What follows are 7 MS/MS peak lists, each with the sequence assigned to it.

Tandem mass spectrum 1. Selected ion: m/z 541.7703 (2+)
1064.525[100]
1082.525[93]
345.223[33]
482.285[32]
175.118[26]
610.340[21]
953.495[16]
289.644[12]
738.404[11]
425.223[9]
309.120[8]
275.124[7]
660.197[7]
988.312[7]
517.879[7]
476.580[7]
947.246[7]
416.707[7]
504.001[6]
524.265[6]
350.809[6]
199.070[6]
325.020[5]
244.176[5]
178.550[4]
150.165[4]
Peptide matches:
1. ESQQQHGLR (99%)
Fragment matches: {"175.118": "y1", "199.070": "b2-18", "345.223": "y3", "425.223": "y7-17^2", "482.285": "y4", "610.340": "y5", "738.404": "y6", "953.495": "y8"}

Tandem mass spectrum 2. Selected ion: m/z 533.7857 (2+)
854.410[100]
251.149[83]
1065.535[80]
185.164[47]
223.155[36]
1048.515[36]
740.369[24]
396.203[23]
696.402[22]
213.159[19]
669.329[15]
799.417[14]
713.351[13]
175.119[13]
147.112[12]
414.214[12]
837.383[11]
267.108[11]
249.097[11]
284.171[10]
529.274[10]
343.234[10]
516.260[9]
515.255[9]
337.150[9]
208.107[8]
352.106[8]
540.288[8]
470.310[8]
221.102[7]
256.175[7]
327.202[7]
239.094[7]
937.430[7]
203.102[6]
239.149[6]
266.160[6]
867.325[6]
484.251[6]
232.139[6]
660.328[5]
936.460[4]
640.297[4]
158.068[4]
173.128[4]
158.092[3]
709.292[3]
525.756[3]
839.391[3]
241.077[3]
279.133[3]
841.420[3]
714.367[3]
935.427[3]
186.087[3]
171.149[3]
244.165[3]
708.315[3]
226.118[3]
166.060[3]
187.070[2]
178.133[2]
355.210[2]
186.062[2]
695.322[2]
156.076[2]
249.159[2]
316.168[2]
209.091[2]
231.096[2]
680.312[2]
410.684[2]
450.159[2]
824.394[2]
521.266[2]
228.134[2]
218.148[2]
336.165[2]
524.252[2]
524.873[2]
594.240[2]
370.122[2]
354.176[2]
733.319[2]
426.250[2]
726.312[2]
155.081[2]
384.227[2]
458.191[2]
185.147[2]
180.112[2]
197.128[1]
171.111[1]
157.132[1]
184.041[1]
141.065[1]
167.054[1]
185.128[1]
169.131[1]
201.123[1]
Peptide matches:
1. VINAENAAHK (99%)
Fragment matches: {"147.112": "y1", "185.164": "a2", "213.159": "b2", "266.160": "y2-18", "284.171": "y2", "327.202": "b3", "355.210": "y3", "484.251": "y9^2", "540.288": "y5", "669.329": "y6", "740.369": "y7", "837.383": "y8-17", "854.410": "y8"}

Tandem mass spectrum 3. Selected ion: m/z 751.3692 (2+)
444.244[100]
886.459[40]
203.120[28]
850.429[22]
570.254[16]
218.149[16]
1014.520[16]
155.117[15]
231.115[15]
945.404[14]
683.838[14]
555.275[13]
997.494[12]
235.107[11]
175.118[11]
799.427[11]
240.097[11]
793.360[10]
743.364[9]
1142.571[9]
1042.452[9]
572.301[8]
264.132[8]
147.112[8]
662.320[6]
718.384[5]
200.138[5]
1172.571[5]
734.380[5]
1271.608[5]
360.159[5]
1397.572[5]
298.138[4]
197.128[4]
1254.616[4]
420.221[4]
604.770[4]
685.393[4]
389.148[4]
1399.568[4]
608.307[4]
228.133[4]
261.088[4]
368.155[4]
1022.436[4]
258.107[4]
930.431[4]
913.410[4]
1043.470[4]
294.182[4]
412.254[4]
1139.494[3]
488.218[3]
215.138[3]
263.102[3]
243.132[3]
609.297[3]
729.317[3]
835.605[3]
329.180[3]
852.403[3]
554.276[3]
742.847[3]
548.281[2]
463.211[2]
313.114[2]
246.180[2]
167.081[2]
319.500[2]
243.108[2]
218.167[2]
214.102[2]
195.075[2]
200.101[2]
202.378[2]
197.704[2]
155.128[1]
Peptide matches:
1. VMEQQSNLQPEAK (99%)
Fragment matches: {"147.112": "y1", "200.138": "y2-18", "203.120": "a2", "218.149": "y2", "228.133": "int. NL", "231.115": "b2", "240.097": "int. EQ-18", "258.107": "int. EQ", "261.088": "int. ME", "298.138": "int. PEA", "329.180": "y3-18", "360.159": "b3", "389.148": "int. MEQ", "444.244": "y4", "488.218": "b4", "555.275": "y5-17", "572.301": "y5", "742.847": "prec-17^2", "799.427": "y7", "886.459": "y8", "913.410": "b8-17", "930.431": "b8", "997.494": "y9-17", "1014.520": "y9", "1142.571": "y10", "1271.608": "y11"}

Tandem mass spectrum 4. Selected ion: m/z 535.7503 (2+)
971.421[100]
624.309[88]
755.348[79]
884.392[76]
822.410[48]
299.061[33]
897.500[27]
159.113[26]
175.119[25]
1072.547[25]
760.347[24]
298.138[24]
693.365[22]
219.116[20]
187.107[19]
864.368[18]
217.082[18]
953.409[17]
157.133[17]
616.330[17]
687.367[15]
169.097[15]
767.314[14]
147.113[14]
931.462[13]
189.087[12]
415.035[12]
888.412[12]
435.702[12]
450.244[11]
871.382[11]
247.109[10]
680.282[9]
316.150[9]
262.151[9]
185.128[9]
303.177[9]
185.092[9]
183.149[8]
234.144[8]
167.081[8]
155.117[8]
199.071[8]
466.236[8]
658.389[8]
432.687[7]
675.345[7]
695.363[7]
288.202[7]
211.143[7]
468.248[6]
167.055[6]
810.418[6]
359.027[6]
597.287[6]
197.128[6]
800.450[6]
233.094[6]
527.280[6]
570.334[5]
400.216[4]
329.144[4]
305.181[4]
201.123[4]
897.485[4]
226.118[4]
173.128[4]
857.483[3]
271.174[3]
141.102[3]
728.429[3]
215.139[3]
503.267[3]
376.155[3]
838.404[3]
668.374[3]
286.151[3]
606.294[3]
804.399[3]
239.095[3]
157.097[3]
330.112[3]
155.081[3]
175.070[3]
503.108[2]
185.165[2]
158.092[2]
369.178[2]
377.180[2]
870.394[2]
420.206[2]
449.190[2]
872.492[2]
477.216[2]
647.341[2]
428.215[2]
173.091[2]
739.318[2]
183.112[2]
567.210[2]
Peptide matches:
1. VSEMSSFQR (99%)
Fragment matches: {"158.092": "y1-17", "159.113": "a2", "169.097": "b2-18", "175.070": "int. SS", "175.119": "y1", "187.107": "b2", "189.087": "int. SE-28", "199.071": "int. SE-18", "217.082": "int. SE", "286.151": "y2-17", "298.138": "b3-18", "303.177": "y2", "316.150": "b3", "450.244": "y3", "606.294": "y5-18", "624.309": "y5", "755.348": "y6", "884.392": "y7", "953.409": "y8-18", "971.421": "y8"}

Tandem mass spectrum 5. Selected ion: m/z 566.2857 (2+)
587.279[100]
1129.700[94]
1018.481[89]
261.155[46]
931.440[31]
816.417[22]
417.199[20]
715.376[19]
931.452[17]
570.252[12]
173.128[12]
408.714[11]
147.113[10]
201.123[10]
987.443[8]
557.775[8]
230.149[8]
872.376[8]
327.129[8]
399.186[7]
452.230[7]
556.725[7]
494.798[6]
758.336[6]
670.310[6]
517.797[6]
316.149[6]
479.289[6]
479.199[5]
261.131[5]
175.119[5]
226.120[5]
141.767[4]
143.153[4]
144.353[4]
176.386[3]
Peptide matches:
1. LSDTKPNDNK (99%)
Fragment matches: {"147.113": "y1", "173.128": "a2", "201.123": "b2", "230.149": "int. TK", "261.155": "y2", "316.149": "b3", "327.129": "int. PND", "399.186": "b4-18", "408.714": "y7^2", "417.199": "b4", "557.775": "prec-17^2", "570.252": "y5-17", "587.279": "y5", "715.376": "y6", "816.417": "y7", "931.452": "y8", "1018.481": "y9"}

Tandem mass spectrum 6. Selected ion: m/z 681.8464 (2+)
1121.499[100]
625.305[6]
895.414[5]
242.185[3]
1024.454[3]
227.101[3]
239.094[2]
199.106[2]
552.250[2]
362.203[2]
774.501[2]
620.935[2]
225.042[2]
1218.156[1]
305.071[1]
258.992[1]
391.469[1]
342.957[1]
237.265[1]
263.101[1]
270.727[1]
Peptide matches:
1. IKPENSSSASTGGK (90%)
Fragment matches: {"199.106": "int. PE-28", "227.101": "int. PE", "242.185": "b2", "362.203": "y4", "552.250": "y12-18^2", "625.305": "y13^2", "895.414": "y10", "1024.454": "y11", "1121.499": "y12"}

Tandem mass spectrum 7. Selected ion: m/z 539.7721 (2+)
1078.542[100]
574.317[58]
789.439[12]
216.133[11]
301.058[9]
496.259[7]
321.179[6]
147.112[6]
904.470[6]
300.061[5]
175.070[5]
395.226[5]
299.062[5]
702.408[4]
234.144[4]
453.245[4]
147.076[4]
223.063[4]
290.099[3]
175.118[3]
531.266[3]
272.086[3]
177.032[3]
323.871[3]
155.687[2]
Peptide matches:
1. SSDSKPGVSSK (99%)
Fragment matches: {"147.076": "a2", "147.112": "y1", "175.070": "b2", "216.133": "y2-18", "234.144": "y2", "272.086": "b3-18", "290.099": "b3", "321.179": "y3", "395.226": "y8^2", "496.259": "y10^2", "531.266": "prec-17^2", "574.317": "y6", "702.408": "y7", "789.439": "y8", "904.470": "y9"}

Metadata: This sample is of Homo sapiens origin. HCT116 cells, doxorubicin 1 µM and biotin 50 µM for 24 h, RIPA lysis, streptavidin bead enrichment of biotinylated proteins, on-bead trypsin digestion, label-free LC-MS/MS on Q Exactive (HCD). Proteolysis was carried out with trypsin. What were the spectra measured on? Q Exactive. Note that fragments of known charge are reported as if singly charged.